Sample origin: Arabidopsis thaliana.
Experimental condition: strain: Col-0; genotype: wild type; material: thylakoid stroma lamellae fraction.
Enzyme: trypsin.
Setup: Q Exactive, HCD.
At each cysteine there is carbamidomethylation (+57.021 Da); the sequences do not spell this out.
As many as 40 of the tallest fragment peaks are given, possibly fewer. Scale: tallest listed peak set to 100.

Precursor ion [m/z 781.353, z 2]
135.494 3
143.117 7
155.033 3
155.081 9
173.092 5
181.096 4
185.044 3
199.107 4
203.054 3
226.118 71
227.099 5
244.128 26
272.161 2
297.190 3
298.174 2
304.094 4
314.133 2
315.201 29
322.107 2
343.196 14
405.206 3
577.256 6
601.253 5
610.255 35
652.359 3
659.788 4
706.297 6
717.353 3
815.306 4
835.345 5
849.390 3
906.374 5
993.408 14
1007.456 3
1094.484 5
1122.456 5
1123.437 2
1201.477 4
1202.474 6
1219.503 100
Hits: {"ATAVPESAEEGDNSGK": "almost certain, 99%"}
Mods: none; Molecular formula: C62H100N18O29; Matched intensity: 84%; Bond coverage: 10 of 15; Precursor neutral mass: 1560.691 Da; Order not fixed by the main ion series: A1-T2, G11-D12, N13-K16
Assigned peaks: 155.081 = b2-H2O, 173.092 = b2, 226.118 = b3-H2O, 244.128 = b3, 272.161 = int(TAV), 314.133 = int(PES), 315.201 = a4, 343.196 = b4, 405.206 = y4, 577.256 = y6, 601.253 = y12-H2O++, 610.255 = y12++, 659.788 = y13++, 706.297 = y7, 835.345 = y8, 906.374 = y9, 993.408 = y10, 1122.456 = y11, 1202.474 = y12-NH3, 1219.503 = y12